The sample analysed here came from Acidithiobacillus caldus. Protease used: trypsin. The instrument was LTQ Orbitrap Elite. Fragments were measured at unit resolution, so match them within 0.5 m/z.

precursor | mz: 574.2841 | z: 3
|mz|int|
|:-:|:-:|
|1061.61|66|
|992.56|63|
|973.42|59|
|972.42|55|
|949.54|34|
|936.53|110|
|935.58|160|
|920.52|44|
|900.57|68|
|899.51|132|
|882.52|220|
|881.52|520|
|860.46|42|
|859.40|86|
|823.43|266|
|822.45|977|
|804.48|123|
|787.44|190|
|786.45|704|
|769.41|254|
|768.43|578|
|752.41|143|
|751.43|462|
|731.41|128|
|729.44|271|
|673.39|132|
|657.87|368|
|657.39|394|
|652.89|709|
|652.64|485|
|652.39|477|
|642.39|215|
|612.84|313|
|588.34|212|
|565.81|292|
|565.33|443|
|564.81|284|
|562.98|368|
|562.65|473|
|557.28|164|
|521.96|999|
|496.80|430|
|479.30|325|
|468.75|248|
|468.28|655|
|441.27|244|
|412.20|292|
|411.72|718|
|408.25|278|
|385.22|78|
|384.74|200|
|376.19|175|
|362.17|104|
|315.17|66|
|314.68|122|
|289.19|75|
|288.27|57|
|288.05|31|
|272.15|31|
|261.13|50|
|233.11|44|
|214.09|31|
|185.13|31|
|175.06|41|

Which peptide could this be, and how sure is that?
1. MSLQQYALGSYAFNK (confidence 0.99)

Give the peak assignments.
261.13 → y2
376.19 → b6(2+)
384.74 → y7-18(2+)
408.25 → y3
411.72 → b7(2+)
441.27 → y8-18(2+)
468.28 → b8(2+)
479.30 → y4
496.80 → b9(2+)
588.34 → b5
612.84 → b11-18(2+)
642.39 → y5
657.39 → b12(2+)
729.44 → y6
751.43 → b6
752.41 → b6+i
786.45 → y7
787.44 → y7+i
822.45 → b7
823.43 → b7+i
899.51 → y8
900.57 → y8+i
935.58 → b8
936.53 → b8+i
992.56 → b9
1061.61 → b10-18